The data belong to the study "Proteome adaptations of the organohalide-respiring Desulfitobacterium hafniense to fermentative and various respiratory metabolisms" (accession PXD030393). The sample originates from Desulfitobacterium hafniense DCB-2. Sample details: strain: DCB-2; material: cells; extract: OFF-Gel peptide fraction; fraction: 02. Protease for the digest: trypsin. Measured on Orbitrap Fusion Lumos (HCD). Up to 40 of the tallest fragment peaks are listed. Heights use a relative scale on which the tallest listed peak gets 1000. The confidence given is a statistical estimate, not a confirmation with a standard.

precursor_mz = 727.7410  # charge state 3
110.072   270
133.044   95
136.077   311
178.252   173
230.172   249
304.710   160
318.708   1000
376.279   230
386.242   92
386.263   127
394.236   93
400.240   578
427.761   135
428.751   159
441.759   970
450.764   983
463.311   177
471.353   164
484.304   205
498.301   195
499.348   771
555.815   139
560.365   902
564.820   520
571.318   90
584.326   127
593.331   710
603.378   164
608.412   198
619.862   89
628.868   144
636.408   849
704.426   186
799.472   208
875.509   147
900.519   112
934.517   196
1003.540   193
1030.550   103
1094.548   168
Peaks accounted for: 376.279 -> y1 +K[+229.1629] | 463.311 -> y2 +S | 560.365 -> y3 +P | 875.509 -> y6 +SDI | 603.378 -> b3 +[+229.1629]-M[+15.9949]LL | 704.426 -> b4 +T | 934.517 -> b6 +TE | 1094.548 -> b7 +C[+57.0215] | 1030.550 -> b7-64 | 133.044 -> imm C(cam) | 230.172 -> tag ion
Sequence: [+229.1629]-M[+15.9949]LLTTEC[+57.0215]LVSDIPSK[+229.1629]
ID confidence: very strong
Mods: a TMT 6/10/11-plex tag on the N-terminus, oxidation on M1, carbamidomethylation on C7 and a TMT 6/10/11-plex tag on K15
Chemical formula: C89[13C]8H167N19[15N]2O30S2
Calculated mass: 2180.1838 Da
Precursor error: +7.9 ppm
Share of listed intensity explained: 21%
Taxon: Desulfitobacterium hafniense
Neutral mass: 2180.201 Da
Peptide ends: one end was not made by the enzyme
Residues whose order the peaks leave open: M1-L3, T5-E6, L8-V9, S10-I12